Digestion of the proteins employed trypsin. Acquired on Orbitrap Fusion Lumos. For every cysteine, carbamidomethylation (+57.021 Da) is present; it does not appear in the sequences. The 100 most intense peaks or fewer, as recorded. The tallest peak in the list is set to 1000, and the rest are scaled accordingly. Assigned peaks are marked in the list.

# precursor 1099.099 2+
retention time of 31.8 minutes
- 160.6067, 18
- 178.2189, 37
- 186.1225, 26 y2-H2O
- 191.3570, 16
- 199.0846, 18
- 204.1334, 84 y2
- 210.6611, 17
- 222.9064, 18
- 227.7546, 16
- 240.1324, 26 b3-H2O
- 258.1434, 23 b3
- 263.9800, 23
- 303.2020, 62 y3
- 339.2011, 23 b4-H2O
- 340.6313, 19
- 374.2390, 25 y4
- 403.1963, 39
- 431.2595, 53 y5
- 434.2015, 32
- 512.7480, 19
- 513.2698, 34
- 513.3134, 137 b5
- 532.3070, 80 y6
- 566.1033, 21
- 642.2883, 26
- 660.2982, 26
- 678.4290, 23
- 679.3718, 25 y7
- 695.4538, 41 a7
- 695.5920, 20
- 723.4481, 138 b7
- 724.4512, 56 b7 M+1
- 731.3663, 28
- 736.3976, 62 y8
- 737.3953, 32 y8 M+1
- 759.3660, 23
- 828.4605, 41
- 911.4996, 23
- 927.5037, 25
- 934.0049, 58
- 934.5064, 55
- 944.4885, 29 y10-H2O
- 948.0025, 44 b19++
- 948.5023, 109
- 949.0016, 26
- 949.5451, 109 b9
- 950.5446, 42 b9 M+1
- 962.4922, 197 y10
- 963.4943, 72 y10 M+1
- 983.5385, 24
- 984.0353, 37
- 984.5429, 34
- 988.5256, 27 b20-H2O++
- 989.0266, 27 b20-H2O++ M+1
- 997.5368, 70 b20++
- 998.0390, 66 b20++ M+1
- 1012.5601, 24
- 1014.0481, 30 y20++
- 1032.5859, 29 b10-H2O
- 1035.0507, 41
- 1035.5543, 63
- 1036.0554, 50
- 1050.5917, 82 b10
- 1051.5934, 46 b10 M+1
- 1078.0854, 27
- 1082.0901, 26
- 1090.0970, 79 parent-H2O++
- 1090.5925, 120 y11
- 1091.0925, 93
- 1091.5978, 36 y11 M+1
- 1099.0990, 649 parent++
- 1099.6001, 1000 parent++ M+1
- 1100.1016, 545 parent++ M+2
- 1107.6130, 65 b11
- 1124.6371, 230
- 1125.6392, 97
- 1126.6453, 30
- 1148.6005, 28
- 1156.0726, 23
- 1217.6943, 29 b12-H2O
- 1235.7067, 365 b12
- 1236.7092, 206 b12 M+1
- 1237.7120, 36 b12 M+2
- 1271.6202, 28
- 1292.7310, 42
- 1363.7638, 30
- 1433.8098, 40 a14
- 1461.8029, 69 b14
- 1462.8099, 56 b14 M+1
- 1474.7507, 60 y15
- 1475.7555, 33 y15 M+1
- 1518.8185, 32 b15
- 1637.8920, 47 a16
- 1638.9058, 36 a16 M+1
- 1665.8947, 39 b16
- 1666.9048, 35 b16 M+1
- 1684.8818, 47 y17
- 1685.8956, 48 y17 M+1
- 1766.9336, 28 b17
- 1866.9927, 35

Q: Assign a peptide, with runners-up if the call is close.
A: GISVRPLPETGKPEGFTGAVGK (confidence 0.99)

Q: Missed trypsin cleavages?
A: None were missed.

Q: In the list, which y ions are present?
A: y2, y3, y4, y5, y6, y7, y8, y10, y11, y15, y17 and y20.

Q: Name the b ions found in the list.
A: b3, b5, b7, b9, b10, b11, b12, b14, b15, b16, b17, b19 and b20.